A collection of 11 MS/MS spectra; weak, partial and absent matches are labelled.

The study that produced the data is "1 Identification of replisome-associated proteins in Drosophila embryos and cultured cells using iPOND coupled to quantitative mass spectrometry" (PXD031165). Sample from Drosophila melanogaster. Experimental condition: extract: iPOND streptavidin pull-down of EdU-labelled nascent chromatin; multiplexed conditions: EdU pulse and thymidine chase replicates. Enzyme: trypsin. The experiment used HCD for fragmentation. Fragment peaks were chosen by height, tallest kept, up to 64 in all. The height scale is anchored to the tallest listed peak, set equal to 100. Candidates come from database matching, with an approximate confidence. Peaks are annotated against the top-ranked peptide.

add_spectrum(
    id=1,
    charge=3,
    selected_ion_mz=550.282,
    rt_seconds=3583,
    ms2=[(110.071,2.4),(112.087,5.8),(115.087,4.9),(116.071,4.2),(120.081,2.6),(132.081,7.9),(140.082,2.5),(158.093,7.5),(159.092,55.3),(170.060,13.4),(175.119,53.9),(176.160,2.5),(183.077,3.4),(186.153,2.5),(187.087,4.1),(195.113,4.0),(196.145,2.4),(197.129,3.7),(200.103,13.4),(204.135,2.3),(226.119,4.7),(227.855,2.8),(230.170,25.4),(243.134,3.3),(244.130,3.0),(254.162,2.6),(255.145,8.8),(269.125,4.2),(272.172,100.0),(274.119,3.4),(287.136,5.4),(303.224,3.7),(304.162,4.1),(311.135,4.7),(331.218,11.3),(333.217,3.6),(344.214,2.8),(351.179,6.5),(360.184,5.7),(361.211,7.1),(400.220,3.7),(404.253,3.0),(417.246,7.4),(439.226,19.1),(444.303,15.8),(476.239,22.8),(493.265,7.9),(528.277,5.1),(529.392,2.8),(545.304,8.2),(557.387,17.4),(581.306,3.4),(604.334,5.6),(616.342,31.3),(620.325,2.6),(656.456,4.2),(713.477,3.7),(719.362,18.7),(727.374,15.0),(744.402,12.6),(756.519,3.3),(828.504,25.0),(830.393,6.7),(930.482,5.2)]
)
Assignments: y1 +R (175.119), y2 +E (304.162), y3 +I (417.246), y4 +Q (545.304), y5 +A (616.342), y6 +Q (744.402), y7 +W (930.482), b3 +MDK[TMT6plex] (604.334), b4 +D (719.362), b4(2+) (360.184), y1-NH3 (158.093), y2-NH3 (287.136), y3-NH3 (400.220), y4-NH3 (528.277), y6-NH3 (727.374), b4-H2O(2+) (351.179), R-NH3 immonium (112.087), W immonium (159.092), cleaved tag (230.170)
Candidate: MDK[TMT6plex]DWQAQIER, 99%

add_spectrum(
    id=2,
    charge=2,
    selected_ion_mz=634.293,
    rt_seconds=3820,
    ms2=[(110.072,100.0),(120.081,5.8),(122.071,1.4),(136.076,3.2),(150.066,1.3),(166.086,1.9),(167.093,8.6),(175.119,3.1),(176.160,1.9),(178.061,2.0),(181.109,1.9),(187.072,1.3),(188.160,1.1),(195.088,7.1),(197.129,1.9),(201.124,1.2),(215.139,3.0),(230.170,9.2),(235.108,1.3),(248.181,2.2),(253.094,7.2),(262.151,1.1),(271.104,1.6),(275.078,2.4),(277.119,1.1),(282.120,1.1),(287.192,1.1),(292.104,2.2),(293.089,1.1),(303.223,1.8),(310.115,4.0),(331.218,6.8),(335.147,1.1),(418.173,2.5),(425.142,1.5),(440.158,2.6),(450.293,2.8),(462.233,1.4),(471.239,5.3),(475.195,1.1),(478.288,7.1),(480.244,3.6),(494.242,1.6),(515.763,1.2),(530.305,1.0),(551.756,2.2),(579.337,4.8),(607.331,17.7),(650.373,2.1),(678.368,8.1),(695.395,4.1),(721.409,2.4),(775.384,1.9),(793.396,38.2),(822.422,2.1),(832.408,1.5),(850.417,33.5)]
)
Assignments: y1 +F (166.086), y3 +HD (418.173), y4 +G (475.195), b1 +[TMT6plex]-T (331.218), b2 +F (478.288), b3 +E (607.331), b4 +A (678.368), b5 +D (793.396), b6 +G (850.417), b7(2+) +H (494.242), b8(2+) +D (551.756), b5-H2O (775.384), b6-H2O (832.408), a1 (303.223), a2 (450.293), a3 (579.337), a4 (650.373), a6 (822.422), internal GH-CO (167.093), internal AD (187.072), internal GH (195.088), internal HD (253.094), internal FE (277.119), internal DGH (310.115), internal DGHD (425.142), H immonium (110.072), F immonium (120.081), cleaved tag (230.170)
Candidate: [TMT6plex]-TFEADGHDF, 99%

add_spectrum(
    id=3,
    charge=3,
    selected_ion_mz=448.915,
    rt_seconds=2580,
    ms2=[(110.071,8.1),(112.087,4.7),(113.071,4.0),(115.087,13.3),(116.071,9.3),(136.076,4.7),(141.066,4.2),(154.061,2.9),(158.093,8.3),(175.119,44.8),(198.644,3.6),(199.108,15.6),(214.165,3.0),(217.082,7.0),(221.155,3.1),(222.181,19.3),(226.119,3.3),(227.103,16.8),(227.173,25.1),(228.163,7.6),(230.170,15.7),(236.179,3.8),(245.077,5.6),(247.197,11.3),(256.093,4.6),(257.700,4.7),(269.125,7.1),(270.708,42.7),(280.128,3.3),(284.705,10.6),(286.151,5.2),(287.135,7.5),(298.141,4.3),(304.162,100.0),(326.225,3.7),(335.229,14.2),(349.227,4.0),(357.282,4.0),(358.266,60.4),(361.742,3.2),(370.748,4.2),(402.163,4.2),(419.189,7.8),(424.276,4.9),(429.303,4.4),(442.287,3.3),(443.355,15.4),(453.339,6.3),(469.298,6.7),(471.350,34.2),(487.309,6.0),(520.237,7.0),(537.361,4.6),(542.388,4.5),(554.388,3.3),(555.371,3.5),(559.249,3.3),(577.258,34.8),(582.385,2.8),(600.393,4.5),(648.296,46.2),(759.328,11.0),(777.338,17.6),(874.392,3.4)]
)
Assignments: y1 +R (175.119), y2 +E (304.162), y3 +D (419.189), y4 +T (520.237), y5 +G (577.258), y6 +A (648.296), y7 +E (777.338), y8 +P (874.392), b1 +[TMT6plex]-K (358.266), b2 +L (471.350), b2(2+) (236.179), b3(2+) +P (284.705), b4(2+) +E (349.227), y1-NH3 (158.093), y2-H2O (286.151), y2-NH3 (287.135), y3-NH3 (402.163), y5-H2O (559.249), y5-H2O(2+) (280.128), y7-H2O (759.328), b2-H2O (453.339), b2-H2O(2+) (227.173), a2 (443.355), internal PE-CO (199.108), internal TD (217.082), internal PE (227.103), internal DE (245.077), internal PEA (298.141), R-NH3 immonium (112.087), cleaved tag (230.170)
Candidate: [TMT6plex]-KLPEAGTDER, 95%

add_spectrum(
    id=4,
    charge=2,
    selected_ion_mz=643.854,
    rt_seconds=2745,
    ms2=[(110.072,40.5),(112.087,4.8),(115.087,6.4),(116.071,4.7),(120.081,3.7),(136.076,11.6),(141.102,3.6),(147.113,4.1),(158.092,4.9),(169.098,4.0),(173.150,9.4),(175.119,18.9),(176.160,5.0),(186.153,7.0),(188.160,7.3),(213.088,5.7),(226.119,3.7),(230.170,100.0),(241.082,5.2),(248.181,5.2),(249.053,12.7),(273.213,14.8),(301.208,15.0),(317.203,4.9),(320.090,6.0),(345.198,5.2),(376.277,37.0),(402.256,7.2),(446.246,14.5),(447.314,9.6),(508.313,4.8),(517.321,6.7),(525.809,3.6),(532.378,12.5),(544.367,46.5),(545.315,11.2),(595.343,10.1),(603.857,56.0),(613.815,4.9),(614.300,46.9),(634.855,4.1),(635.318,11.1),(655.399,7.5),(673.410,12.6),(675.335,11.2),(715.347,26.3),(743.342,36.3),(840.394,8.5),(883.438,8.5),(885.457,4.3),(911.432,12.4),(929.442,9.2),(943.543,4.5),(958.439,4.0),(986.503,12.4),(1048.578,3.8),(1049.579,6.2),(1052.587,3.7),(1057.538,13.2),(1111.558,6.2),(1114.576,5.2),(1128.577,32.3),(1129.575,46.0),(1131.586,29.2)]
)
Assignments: y1 +K[TMT6plex] (376.277), y2 +A (447.314), y3 +P (544.367), y4 +E (673.410), y6 +D[Dehydrated]D (885.457), y7 +T (986.503), b1 +[TMT6plex]-A (301.208), b2 +T (402.256), b4 +D[Dehydrated]D (614.300), b5 +E (743.342), b6 +P (840.394), b7 +A (911.432), y4-H2O (655.399), a1 (273.213), a5 (715.347), a7 (883.438), parent-H2O(2+) (634.855), cleaved tag (230.170)
Candidate: [TMT6plex]-ATD[Dehydrated]DEPAK[TMT6plex], 45%; [TMT6plex]-ATDD[Dehydrated]EPAK[TMT6plex], 45%

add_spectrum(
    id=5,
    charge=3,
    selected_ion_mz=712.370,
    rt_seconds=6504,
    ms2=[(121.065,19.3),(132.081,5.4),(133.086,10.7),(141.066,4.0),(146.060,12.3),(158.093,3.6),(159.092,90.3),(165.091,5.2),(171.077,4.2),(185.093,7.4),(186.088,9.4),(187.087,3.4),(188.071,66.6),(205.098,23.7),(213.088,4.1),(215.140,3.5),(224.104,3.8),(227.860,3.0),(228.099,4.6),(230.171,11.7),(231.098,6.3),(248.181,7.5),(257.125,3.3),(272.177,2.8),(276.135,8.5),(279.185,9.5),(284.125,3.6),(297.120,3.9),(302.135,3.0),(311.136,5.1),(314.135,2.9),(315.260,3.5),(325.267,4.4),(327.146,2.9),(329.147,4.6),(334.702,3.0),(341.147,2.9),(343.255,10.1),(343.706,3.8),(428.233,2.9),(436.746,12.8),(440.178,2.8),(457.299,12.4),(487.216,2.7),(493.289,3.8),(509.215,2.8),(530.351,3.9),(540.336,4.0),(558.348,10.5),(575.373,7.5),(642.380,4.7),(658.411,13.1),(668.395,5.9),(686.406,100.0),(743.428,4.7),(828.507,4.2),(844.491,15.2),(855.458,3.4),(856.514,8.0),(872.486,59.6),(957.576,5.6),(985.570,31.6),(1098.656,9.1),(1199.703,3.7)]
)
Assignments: y1 +W (205.098), y2 +A (276.135), b1 +[TMT6plex]-I (343.255), b2 +N (457.299), b3 +T (558.348), b4 +Q (686.406), b5 +W (872.486), b6 +L (985.570), b7 +L (1098.656), b8 +T (1199.703), y1-H2O (187.087), b3-H2O (540.336), b4-H2O (668.395), b5-NH3 (855.458), a1 (315.260), a3 (530.351), a4 (658.411), a5 (844.491), a6 (957.576), internal AN-CO (158.093), internal AN (186.088), internal TE-H2O (213.088), internal LT (215.140), internal TE (231.098), internal ANA (257.125), internal TEA-H2O (284.125), internal TEA (302.135), internal QWL (428.233), W immonium (159.092), cleaved tag (230.171)
Candidate: [TMT6plex]-INTQWLLTSGTTEANAW, 99%

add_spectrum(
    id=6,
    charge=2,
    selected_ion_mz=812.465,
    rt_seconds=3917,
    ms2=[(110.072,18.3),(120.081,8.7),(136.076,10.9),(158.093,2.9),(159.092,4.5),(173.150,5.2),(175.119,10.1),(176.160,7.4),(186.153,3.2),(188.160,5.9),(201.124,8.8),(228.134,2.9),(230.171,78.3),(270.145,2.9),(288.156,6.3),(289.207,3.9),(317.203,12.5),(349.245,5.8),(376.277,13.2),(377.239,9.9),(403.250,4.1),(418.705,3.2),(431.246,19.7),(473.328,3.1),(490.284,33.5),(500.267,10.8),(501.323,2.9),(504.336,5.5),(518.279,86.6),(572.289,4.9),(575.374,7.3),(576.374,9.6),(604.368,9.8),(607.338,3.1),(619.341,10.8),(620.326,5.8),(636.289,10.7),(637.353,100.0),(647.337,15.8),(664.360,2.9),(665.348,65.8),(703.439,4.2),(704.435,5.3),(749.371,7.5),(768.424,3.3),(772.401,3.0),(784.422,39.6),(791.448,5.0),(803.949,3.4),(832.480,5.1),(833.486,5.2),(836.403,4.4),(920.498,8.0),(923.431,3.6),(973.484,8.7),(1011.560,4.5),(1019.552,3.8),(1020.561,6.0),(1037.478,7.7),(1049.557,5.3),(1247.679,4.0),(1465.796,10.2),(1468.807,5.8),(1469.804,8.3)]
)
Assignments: y1 +K[TMT6plex] (376.277), y2 +Q (504.336), y3 +A (575.374), y5 +SE (791.448), y6 +E (920.498), y7 +V (1019.552), b1 +[TMT6plex]-F (377.239), b3 +NI (604.368), b4 +V (703.439), b5 +E (832.480), a1 (349.245), a3 (576.374), F immonium (120.081), cleaved tag (230.171), b5+i (833.486), y7+i (1020.561)
Candidate: [TMT6plex]-FNIVESEAQK[TMT6plex] with an M+1 precursor, 80%

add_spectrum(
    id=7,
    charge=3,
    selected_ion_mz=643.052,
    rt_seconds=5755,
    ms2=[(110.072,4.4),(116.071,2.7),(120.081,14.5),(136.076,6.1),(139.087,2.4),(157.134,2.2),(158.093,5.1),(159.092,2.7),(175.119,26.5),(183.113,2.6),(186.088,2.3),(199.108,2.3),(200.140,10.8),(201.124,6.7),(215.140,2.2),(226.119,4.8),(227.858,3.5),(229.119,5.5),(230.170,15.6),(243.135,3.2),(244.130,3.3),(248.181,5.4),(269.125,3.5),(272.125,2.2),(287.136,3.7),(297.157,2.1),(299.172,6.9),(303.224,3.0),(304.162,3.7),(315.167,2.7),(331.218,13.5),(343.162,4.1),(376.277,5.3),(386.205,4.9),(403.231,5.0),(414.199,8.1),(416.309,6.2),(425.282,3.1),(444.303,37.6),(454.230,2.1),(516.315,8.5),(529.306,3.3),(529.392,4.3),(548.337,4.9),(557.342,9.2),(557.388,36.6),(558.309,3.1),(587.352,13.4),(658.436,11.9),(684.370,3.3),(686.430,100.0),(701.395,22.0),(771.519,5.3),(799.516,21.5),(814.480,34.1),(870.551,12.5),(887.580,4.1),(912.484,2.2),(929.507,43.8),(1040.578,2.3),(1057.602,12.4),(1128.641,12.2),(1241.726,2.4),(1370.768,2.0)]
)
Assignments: y1 +R (175.119), y2 +E (304.162), y3 +V (403.231), y4 +L (516.315), y5 +A (587.352), y6 +N (701.395), y7 +L (814.480), y8 +D (929.507), b2 +TI (215.140), b8(2+) (557.342), y1-NH3 (158.093), y2-NH3 (287.136), y3-NH3 (386.205), y6-NH3 (684.370), y8-NH3 (912.484), b8-H2O(2+) (548.337), internal LNA (299.172), internal DLN (343.162), internal DLNA (414.199), cleaved tag (230.170)
Candidate: TIIEIAK[TMT6plex]DLNALVER, 99%

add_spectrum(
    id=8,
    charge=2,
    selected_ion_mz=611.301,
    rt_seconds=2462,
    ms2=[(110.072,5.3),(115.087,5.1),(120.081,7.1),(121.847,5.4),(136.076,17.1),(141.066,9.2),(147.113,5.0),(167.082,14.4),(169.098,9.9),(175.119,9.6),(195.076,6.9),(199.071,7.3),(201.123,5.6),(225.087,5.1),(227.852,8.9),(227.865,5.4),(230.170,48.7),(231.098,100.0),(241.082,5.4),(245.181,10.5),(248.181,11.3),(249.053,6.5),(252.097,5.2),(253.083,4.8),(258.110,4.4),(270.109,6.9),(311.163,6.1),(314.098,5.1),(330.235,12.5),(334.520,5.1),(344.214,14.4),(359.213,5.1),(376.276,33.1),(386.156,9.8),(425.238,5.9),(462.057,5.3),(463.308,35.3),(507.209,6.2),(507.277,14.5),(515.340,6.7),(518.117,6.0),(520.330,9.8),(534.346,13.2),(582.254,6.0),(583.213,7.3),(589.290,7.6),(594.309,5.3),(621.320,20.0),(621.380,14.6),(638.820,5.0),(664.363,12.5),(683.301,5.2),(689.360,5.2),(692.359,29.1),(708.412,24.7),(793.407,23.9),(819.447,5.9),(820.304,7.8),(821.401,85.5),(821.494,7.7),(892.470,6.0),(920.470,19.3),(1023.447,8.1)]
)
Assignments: y2 +PD (231.098), b1 +[TMT6plex]-N (344.214), b2 +Y (507.277), b3 +N (621.320), b4 +A (692.359), b5 +E (821.401), b6 +V (920.470), a4 (664.363), a5 (793.407), a6 (892.470), Y immonium (136.076), cleaved tag (230.170)
Candidate: [TMT6plex]-NYNAEVAPD, 99%

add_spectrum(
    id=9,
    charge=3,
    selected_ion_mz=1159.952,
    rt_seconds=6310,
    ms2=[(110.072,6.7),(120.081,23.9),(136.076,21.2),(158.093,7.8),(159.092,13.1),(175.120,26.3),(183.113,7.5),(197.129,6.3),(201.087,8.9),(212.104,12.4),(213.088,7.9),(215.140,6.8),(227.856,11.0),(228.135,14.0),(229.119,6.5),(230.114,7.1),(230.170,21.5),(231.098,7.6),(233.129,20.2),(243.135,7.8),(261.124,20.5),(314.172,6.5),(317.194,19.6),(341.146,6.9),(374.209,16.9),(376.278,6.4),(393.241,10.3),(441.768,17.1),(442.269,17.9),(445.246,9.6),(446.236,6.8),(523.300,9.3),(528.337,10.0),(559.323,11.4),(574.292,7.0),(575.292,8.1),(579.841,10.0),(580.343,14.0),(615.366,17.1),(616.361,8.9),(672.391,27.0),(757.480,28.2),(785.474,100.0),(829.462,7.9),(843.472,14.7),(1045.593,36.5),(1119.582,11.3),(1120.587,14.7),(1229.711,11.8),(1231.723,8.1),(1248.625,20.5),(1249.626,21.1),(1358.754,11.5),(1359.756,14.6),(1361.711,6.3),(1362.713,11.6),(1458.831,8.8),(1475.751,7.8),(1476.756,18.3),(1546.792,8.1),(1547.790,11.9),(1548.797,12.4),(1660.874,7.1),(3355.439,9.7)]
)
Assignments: y1 +R (175.120), y3 +AA (317.194), y4 +E (446.236), y5 +L (559.323), y8 +NGI (843.472), y10 +FE (1119.582), y11 +E (1248.625), y12 +I (1361.711), y13 +N (1475.751), y14 +A (1546.792), b3 +[TMT6plex]-QGL (528.337), b4 +S (615.366), b5 +G (672.391), b6 +L (785.474), b8 +PY (1045.593), b10 +LA (1229.711), b11 +E (1358.754), y1-NH3 (158.093), a6 (757.480), internal AE (201.087), internal QT-H2O (212.104), internal TE-H2O (213.088), internal EL-CO (215.140), internal VQ (228.135), internal EV (229.119), internal QT (230.114), internal TE (231.098), internal PY-CO (233.129), internal EL (243.135), internal PY (261.124), internal LAE (314.172), internal LPY (374.209), internal PYLA (445.246), internal PYLAE (574.292), F immonium (120.081), Y immonium (136.076), cleaved tag (230.170), internal PYLAE+i (575.292), y10+i (1120.587), y11+i (1249.626), b11+i (1359.756), y12+i (1362.713), y13+i (1476.756), y14+i (1547.790), y14+2i (1548.797)
Candidate: [TMT6plex]-QGLSGLPYLAEVQTELANIEFENGILEAAR with an M+3 precursor, 98%

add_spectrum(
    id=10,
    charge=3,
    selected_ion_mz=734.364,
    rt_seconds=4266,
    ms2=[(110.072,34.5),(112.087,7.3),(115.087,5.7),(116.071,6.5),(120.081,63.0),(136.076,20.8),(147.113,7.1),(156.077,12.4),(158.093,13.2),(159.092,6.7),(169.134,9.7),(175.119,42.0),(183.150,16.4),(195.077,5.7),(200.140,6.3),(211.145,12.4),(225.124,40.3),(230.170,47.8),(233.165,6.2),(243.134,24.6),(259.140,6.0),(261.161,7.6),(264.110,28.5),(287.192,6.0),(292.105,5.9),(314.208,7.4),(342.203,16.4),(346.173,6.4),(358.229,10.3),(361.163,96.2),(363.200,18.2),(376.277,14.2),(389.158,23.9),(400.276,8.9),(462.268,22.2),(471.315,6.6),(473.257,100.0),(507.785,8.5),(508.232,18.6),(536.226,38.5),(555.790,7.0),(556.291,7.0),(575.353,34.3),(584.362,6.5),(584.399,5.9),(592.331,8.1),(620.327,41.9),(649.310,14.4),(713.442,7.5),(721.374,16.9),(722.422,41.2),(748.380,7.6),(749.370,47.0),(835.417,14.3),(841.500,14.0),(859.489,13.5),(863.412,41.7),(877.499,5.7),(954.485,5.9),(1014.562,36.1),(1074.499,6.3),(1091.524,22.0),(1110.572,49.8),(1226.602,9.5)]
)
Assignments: y1 +R (175.119), y3 +ST (363.200), y4 +V (462.268), y5 +I (575.353), y6 +F (722.422), y7 +H (859.489), y10 +PD[Dehydrated]G (1110.572), y10(2+) (555.790), b1 +[TMT6plex]-G (287.192), b2 +A (358.229), b3 +D (473.257), b4 +F (620.327), b5 +E (749.370), b6 +N (863.412), b8 +LD (1091.524), y1-NH3 (158.093), y2-NH3 (259.140), y3-NH3 (346.173), b8-NH3 (1074.499), a4 (592.331), a5 (721.374), a6 (835.417), internal PD[Dehydrated] (195.077), internal FI-CO (233.165), internal FI (261.161), internal D[Dehydrated]GH (292.105), internal PD[Dehydrated]GH (389.158), internal PD[Dehydrated]GHF (536.226), internal PD[Dehydrated]GHFI (649.310), H immonium (110.072), R-NH3 immonium (112.087), F immonium (120.081), cleaved tag (230.170), y10(2+)+i (556.291)
Candidate: [TMT6plex]-GADFENLDPD[Dehydrated]GHFIVSTR, 85%

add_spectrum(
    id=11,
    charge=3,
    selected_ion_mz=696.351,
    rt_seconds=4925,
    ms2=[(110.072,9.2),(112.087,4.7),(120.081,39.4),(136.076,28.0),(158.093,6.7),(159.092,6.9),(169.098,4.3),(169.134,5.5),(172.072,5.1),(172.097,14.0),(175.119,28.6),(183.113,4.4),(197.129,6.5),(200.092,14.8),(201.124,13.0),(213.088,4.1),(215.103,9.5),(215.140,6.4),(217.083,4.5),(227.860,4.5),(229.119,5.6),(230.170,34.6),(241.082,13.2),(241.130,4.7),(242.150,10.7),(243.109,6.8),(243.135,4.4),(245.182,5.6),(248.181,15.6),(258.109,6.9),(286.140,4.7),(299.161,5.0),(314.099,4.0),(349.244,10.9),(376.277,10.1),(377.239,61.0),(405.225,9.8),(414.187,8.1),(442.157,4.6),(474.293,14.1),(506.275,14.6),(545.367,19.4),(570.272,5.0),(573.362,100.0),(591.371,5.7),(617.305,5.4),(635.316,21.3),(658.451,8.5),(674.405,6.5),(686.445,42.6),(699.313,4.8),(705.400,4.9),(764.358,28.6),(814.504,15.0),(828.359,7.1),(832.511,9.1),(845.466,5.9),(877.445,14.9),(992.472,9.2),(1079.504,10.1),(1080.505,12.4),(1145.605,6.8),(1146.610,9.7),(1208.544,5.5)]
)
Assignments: y1 +R (175.119), y4 +TFM[Oxidation] (570.272), y5 +E (699.313), y6 +E (828.359), b1 +[TMT6plex]-F (377.239), b2 +P (474.293), b3 +V (573.362), b4 +L (686.445), b5 +Q (814.504), b8 +ESD (1145.605), y1-NH3 (158.093), y3-CH4SO (405.225), y4-CH4SO (506.275), y5-CH4SO (635.316), y6-CH4SO (764.358), y7-CH4SO (877.445), y8-CH4SO (992.472), y9-CH4SO (1079.504), y10-CH4SO (1208.544), a1 (349.244), a3 (545.367), a4 (658.451), internal PV-CO (169.134), internal PV (197.129), internal DI-CO (201.124), internal IE-CO (215.140), internal ES (217.083), internal DI (229.119), internal LQ (242.150), internal IE (243.135), internal QE (258.109), R-NH3 immonium (112.087), F immonium (120.081), cleaved tag (230.170), y9-CH4SO+i (1080.505), b8+i (1146.610)
Candidate: [TMT6plex]-FPVLQESDIEETFM[Oxidation]R with an M+1 precursor, 99%